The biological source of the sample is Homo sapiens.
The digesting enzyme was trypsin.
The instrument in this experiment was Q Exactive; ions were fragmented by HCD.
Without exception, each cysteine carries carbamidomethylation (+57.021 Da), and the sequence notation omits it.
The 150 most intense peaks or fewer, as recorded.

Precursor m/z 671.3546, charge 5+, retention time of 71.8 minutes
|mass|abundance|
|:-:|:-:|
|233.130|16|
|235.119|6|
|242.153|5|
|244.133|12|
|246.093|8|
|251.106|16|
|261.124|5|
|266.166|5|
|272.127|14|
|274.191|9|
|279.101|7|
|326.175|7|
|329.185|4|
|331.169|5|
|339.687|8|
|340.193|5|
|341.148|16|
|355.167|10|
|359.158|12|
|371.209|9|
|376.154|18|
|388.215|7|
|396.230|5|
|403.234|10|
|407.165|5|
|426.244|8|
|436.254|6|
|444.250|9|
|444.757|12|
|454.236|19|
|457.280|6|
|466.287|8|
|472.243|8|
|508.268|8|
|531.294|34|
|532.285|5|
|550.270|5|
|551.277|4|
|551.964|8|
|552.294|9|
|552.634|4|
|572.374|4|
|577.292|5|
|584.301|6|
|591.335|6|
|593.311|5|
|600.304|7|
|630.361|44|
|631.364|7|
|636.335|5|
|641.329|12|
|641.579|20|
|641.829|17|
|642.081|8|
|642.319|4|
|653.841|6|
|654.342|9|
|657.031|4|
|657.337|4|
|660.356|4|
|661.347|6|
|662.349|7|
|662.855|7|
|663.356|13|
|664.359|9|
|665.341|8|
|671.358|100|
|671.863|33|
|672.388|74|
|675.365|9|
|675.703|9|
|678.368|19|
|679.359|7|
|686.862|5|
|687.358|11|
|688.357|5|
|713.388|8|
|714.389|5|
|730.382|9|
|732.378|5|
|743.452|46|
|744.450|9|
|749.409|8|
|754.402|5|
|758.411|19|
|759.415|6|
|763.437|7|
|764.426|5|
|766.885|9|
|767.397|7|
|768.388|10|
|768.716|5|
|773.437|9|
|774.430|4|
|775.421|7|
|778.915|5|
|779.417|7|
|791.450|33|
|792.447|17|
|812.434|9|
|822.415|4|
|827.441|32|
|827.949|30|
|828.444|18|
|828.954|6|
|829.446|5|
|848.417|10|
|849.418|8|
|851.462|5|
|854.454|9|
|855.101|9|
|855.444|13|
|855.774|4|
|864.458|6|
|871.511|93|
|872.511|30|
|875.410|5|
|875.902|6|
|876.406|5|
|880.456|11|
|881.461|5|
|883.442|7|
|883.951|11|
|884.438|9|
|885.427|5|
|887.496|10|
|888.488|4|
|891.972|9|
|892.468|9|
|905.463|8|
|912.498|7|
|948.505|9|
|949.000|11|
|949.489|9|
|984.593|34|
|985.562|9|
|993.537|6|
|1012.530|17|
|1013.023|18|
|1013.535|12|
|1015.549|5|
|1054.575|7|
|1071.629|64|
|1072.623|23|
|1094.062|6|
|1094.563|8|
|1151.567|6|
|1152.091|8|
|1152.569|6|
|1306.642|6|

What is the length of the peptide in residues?
Residues: 29.

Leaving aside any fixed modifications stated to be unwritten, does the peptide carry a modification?
The answer is no.

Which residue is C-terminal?
That is lysine (K).

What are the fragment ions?
791.450 [b7]; 827.441 [y14++]; 827.949 [y14++ isotope]; 678.368 [b6]; 376.154 [internal PYD]; 828.444 [y14++ 2nd isotope]; 1013.023 [y18++ isotope]; 1012.530 [y18++]; 792.447 [b7 isotope]; 444.757 [b8++]; 880.456 [y7]; 883.951 [y15-NH3++ isotope]; 949.000 [y16++ isotope]; 948.505 [y16++]; 552.294 [y9-H2O++]; 892.468 [y15++ isotope]; 891.972 [y15++]; 675.365 [y18+++]; 675.703 [y18+++ isotope]; 371.209 [y3]; 773.437 [b7-H2O]; 654.342 [y11++ isotope]; 665.341 [b11++]; 339.687 [b6++]; 749.409 [y6]; 508.268 [y4]; 466.287 [b4]; 551.964 [y14+++]; 1094.563 [y19++ isotope]; 326.175 [internal LPD]; 388.215 [internal LHH]; 883.442 [y15-NH3++]; 779.417 [y13++ isotope]; 1306.642 [y11]; 1151.567 [y20++]; 993.537 [y8]; 653.841 [y11++]; 1094.062 [y19++]; 828.954 [y14++ 3rd isotope]; 661.347 [b6-NH3]; 881.461 [y7 isotope]; 778.915 [y13++]; 732.378 [y6-NH3]; 266.166 [b2]; 331.169 [b6-NH3++]; 396.230 [b7++]; 242.153 [internal GAL]; 888.488 [b8]; 774.430 [b7-NH3]; 660.356 [b6-H2O]; 822.415 [y21+++]

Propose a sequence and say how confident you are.
KHSLPDLPYDYGALEPHINAQIMQLHHSK 0.99

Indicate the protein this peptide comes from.
Superoxide dismutase [Mn], mitochondrial (SOD2, P04179), residues 25 to 53.

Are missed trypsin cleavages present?
1 altogether: after K1.